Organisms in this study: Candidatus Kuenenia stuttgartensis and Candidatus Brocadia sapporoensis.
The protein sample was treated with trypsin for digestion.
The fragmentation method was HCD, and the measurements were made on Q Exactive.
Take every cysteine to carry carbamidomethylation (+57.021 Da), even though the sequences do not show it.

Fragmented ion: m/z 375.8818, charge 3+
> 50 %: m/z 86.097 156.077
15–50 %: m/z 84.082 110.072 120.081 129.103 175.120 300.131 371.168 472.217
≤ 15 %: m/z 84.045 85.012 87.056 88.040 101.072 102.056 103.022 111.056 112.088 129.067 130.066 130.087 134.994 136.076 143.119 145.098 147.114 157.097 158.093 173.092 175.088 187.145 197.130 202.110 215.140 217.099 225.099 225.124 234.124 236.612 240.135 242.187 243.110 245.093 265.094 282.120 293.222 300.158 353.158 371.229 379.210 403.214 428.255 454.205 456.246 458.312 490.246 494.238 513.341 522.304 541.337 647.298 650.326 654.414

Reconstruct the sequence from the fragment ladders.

Since the precursor at m/z 375.8818 has charge 3+, its neutral mass is 1124.624 Da.

y fragments, read from the C-terminus, starting with one water and one proton (19.018):
y1 156.077: +137.059 = H
y2 243.110: +87.033 = S
y3 300.131: +57.021 = G
y4 371.168: +71.037 = A
y5 472.217: +101.049 = T
Delta (MH+ - last y): 653.41 = residues not identified by this step

b ladder from the N-terminus, baseline proton = 1.007:
b2 242.187: +241.180 = a gap that fits K + L/I (order open)
b3 371.229: +129.042 = E
b5 541.337: +170.108 = a gap that fits A + V, or G + L/I (order open)
b6 654.414: +113.077 = L/I

Reading, N- to C-terminus: [241.180 Da]E[170.108 Da]LTAGSH (unresolved stretches are given as masses). Each L may be isoleucine.

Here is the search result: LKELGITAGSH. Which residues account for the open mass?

241.180 Da is LK, whose residues add up to 241.179.
170.108 Da is LG, whose residues add up to 170.106.
The whole peptide comes to 1124.619 Da, against 1124.624 measured.

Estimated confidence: firm
Identified fragments: 84.045 [E-H2O immonium] | 84.082 [K-NH3 immonium] | 86.097 [L/I immonium] | 101.072 [int. AG-CO] | 102.056 [E immonium] | 110.072 [H immonium] | 129.067 [int. AG] | 145.098 [int. TA-CO] | 156.077 [y1] | 173.092 [int. TA] | 187.145 [int. IT-CO] | 197.130 [int. IT-H2O] | 215.140 [int. IT] | 225.099 [y2-H2O] | 236.612 [y5^2+] | 242.187 [b2] | 243.110 [y2] | 282.120 [y3-H2O] | 300.131 [y3] | 300.158 [int. ELG] | 353.158 [y4-H2O] | 371.168 [y4] | 371.229 [b3] | 428.255 [int. KELG] | 454.205 [y5-H2O] | 472.217 [y5] | 513.341 [a5] | 541.337 [b5] | 654.414 [b6]